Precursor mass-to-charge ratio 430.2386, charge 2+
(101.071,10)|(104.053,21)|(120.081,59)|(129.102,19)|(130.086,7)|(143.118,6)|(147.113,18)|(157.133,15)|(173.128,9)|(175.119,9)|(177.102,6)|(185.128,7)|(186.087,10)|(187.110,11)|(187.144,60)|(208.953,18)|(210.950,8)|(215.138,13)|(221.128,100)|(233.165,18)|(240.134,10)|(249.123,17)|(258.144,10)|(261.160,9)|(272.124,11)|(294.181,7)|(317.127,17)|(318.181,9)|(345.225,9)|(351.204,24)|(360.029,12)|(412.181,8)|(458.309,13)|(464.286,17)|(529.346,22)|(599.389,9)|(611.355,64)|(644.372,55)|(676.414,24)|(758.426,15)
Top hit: TFFIGFK, almost certain, 99%
PTMs: none
Molecular formula: C45H62N8O9
Mass error: -1.5 ppm
Matched intensity: 49%
Bonds covered: 6 of 6
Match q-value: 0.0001
Matched peaks:
ion	m/z
immonium F	120.08
y1-18	129.10
y1-17	130.09
y1	147.11
a2	221.13
int(FI-28)	233.17
b2	249.12
int(FI)	261.16
y2	294.18
int(FIG)	318.18
y3	351.20
y4	464.29
y5	611.36
y6	758.43
Further peaks fit a co-eluting peptide: TLDALGLR/2 at m/z 429.76, with y1 175.12, b2 215.14, y3 345.23, y4 458.31, y5 529.35, y6 644.37

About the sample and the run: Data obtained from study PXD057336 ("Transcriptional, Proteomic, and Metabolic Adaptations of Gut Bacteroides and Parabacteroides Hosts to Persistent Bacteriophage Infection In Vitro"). The digesting enzyme was trypsin. Acquisition details: instrument Orbitrap Exploris 480, fragmentation HCD.